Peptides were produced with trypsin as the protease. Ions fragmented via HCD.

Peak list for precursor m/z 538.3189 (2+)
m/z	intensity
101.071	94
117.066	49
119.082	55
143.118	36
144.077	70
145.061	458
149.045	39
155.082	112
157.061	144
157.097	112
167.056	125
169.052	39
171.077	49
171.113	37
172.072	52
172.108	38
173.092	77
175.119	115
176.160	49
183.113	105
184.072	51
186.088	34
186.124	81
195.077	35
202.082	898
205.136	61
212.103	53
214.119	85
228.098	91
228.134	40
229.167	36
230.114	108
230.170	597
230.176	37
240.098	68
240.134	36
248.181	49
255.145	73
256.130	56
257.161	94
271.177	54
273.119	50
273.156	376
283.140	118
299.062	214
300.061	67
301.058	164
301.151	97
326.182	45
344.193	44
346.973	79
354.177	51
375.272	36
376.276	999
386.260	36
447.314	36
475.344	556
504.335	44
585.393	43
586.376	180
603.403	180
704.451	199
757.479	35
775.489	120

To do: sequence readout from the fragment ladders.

Neutral precursor mass: 1074.623 Da, from m/z 538.3189 at charge 2+.

From the C-terminus, the y series, with water plus one proton (19.018) as its origin:
y1 376.276: +357.258 = K(+229.16)
y2 475.344: +99.068 = V
y3 603.403: +128.059 = Q
y4 704.451: +101.048 = T
y5 775.489: +71.038 = A
From the end of the y ladder to the whole peptide (MH+): 300.14 = perhaps H + Y, or N + W (order unknown)

b ladder from the N-terminus, baseline proton = 1.007:
b2 145.061: +144.054 = perhaps G + S (order unknown)
b3 202.082: +57.021 = G
b4 301.151: +99.069 = V

These steps get as far as [144.054]GVATQVK[TMT6plex], leaving the gaps open.

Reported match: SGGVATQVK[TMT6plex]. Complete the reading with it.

Gap 144.054 -> SG (144.053)
Calculated mass 1074.624 Da; observed 1074.623 Da.

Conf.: confident
Peak labels:
376.276 → y1 +K[TMT6plex]
475.344 → y2 +V
603.403 → y3 +Q
704.451 → y4 +T
775.489 → y5 +A
145.061 → b2 +SG
202.082 → b3 +G
301.151 → b4 +V
585.393 → y3-H2O
586.376 → y3-NH3
757.479 → y5-H2O
184.072 → b3-H2O
283.140 → b4-H2O
354.177 → b5-H2O
117.066 → a2
273.156 → a4
143.118 → internal VA-CO
155.082 → internal AT-H2O
157.097 → internal GV
171.113 → internal VA
173.092 → internal AT
212.103 → internal TQ-H2O
214.119 → internal GGV
228.134 → internal QV
230.114 → internal TQ
101.071 → Q immonium
230.170 → intact tag